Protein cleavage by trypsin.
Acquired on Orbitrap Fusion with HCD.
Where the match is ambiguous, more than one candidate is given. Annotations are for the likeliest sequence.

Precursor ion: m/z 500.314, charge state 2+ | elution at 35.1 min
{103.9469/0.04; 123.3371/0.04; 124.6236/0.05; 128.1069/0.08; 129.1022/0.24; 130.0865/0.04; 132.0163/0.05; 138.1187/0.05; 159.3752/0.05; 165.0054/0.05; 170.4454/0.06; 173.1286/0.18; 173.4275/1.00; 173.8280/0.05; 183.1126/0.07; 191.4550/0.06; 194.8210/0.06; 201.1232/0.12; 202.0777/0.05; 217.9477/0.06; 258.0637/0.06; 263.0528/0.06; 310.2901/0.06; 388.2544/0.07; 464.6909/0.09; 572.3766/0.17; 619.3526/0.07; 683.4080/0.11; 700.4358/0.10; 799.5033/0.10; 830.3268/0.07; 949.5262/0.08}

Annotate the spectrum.
388.2544 y(4)+; 572.3766 y(6)+ +AL; 700.4358 y(7)+ +Q; 799.5033 y(8)+ +V; 201.1232 b(2)+ +VT; 683.4080 b(7)+; 129.1022 y(1)-H2O+; 130.0865 y(1)-NH3+; 183.1126 b(2)-H2O+; 173.1286 a(2)+

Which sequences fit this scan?
VTVQALAGLK [99%]

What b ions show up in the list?
b2 and b7.

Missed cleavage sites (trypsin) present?
Missed cleavages: none.

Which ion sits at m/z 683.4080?
m/z 683.4080 is b(7)+: the first 7 residues (VTVQALA), charge 1+.

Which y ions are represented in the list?
y4, y6, y7 and y8.